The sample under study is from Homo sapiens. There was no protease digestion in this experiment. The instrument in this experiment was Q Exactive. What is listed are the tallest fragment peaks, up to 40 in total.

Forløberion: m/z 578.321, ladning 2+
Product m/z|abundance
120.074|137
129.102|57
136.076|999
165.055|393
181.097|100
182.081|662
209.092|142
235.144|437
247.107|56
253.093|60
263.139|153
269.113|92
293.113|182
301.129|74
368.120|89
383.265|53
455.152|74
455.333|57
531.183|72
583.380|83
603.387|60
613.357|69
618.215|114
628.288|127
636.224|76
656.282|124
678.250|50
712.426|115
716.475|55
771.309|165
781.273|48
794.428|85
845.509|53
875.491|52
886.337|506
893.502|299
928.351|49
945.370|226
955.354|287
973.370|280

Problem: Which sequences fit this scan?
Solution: YVVKLLEEY (99%)

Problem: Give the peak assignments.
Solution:
182.081 → y1
794.428 → y6
893.502 → y7
263.139 → b2
603.387 → b5
716.475 → b6
845.509 → b7
293.113 → y2-H2O
875.491 → y7-H2O
235.144 → a2
136.076 → imm(Y)

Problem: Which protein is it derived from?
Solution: Sodium-dependent serotonin transporter (SLC6A4, P31645), residues 487 to 495.